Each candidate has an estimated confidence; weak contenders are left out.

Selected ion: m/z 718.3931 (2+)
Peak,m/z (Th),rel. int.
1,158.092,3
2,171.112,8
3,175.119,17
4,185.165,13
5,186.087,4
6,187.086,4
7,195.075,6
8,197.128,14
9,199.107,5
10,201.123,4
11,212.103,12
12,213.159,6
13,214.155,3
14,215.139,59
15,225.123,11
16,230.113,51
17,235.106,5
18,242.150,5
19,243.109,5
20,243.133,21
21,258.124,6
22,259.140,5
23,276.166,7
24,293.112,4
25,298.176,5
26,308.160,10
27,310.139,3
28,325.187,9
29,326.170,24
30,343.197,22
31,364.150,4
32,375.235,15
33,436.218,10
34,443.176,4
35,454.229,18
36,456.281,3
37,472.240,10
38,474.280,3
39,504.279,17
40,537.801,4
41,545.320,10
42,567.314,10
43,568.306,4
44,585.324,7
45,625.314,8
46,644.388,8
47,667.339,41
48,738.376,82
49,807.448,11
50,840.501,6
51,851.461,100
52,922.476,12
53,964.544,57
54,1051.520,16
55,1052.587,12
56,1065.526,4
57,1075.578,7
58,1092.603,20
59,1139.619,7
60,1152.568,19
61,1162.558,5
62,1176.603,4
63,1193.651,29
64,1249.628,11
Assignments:
175.119	y1
276.166	y2
375.235	y3
504.279	y4
667.339	y5
738.376	y6
851.461	y7
964.544	y8
1092.603	y9
1193.651	y10
243.133	b2
472.240	b4
585.324	b5
158.092	y1-NH3
259.140	y2-NH3
1075.578	y9-NH3
537.801	y9-H2O(2+)
225.123	b2-H2O
326.170	b3-H2O
454.229	b4-H2O
567.314	b5-H2O
215.139	a2
201.123	internal-VT
212.103	internal-TQ-H2O
214.155	internal-QL-CO
230.113	internal-TQ
235.106	internal-AY
242.150	internal-QL
293.112	internal-YE
325.187	internal-ITQ-H2O
343.197	internal-ITQ
364.150	internal-AYE
456.281	internal-ITQL
Peptide candidates:
1. EITQLLAYEVTR (prob. 99%)
Explained intensity: 74%; Backbone bonds with an ion: 10 of 11; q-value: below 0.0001; Taxon: Ruegeria pomeroyi; Measured neutral mass: 1434.772 Da; Stretches of unproven order: E1-I2

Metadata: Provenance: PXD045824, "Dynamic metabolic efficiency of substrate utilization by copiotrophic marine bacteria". Species listed for the study: Alteromonas macleodii and Ruegeria pomeroyi DSS-3. Recorded for this sample: strain: DSS-3; material: cells; medium: acetate. Digestion was done with trypsin. Acquisition instrument: Orbitrap Fusion.